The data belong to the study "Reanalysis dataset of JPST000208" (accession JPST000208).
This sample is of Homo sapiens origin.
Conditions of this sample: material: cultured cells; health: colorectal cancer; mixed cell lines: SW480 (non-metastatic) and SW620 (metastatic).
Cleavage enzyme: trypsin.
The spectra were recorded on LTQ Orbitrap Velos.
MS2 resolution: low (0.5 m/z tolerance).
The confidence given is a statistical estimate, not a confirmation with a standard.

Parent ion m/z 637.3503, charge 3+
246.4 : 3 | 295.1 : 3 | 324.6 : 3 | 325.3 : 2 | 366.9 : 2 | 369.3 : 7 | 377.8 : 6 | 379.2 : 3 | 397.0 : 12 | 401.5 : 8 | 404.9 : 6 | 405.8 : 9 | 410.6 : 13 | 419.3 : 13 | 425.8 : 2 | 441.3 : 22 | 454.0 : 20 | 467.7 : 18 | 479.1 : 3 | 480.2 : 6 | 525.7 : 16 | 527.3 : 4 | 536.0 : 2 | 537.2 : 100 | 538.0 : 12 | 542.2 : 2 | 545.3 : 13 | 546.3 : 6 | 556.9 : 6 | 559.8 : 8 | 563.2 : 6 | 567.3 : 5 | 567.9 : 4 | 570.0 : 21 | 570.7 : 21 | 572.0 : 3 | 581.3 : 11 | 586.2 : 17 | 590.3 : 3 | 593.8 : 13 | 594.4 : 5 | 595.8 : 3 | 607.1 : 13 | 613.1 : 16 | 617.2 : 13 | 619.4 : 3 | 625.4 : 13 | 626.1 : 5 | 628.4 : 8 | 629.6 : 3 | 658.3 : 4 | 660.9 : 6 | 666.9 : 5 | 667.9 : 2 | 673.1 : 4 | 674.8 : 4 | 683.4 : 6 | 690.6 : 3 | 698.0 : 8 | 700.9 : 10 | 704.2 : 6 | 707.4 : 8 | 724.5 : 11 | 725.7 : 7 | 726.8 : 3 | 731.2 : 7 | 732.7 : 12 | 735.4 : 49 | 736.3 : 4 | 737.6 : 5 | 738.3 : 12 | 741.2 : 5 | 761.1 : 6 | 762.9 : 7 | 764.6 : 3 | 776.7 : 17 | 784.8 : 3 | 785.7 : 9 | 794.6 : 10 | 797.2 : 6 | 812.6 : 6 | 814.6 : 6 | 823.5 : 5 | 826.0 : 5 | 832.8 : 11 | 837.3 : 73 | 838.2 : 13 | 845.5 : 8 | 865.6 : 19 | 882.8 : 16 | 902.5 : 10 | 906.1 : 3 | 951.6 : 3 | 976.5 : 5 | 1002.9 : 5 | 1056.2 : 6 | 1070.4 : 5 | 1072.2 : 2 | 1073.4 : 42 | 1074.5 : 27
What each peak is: 537.2 y(8)(2+), 837.3 b(8), 735.4 y(12)(2+), 1073.4 y(8), 1074.5 y(8) M+1, 441.3 b(4), 467.7 b(9)(2+), 882.8 b(15)(2+), 838.2 b(8) M+1, 593.8 y(9)(2+), 545.3 y(4), 419.3 b(8)(2+), 724.5 b(7), 581.3 b(11)-18(2+), 832.8 b(14)(2+), 707.4 b(7)-17 or y(11)(2+), 845.5 y(6), 546.3 y(4) M+1, 976.5 y(7)
Hits:
1. NKVVGPELPMNWWIVK: fairly high
Formula: C91H140N22O21S
Calculated monoisotopic mass: 1909.0284 Da
Error: +0.3 ppm
Matched intensity: 45%
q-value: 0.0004
Source protein: KN motif and ankyrin repeat domain-containing protein 1 (KANK1, Q14678)
Position in protein: 557-572
Order not shown by the fragments: N1-V4, G5-E7, N11-W12, W13-I14